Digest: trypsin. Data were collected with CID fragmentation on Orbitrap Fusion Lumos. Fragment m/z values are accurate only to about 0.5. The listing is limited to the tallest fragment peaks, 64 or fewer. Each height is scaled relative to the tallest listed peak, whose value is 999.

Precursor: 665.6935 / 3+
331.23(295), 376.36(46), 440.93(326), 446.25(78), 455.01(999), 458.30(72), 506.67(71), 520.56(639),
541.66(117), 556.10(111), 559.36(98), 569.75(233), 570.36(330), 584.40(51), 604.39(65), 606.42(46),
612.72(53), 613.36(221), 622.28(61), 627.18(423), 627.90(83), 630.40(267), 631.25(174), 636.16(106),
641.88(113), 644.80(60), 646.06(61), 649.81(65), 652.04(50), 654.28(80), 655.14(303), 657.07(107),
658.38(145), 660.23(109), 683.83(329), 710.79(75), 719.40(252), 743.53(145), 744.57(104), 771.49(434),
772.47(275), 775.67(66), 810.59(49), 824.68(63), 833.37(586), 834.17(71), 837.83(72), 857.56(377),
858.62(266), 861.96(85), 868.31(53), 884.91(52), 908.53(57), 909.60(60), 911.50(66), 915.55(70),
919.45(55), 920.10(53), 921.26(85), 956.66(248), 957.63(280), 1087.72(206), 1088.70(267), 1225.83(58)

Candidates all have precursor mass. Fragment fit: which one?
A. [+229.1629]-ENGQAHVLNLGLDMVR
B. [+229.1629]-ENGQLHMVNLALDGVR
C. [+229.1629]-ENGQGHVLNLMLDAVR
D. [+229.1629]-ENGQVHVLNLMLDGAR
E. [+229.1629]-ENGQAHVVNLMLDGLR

Candidate B: [+229.1629]-ENGQLHMVNLALDGVR. Match counts for b and y ions: 2 for A, 19 for B, 2 for C, 3 for D and 2 for E.

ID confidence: 0.99
Annotated peaks:
455.01	b6^2
520.56	b7^2
833.37	b13^2
771.49	b5
627.18	b9^2
857.56	y8
683.83	b10^2
331.23	y3
772.47	b5 isotope
630.40	y6
858.62	y8 isotope
956.66	y9
569.75	b8^2
1087.72	y10
658.38	b4
743.53	y7
559.36	y5
446.25	y4
775.67	b12^2
908.53	b6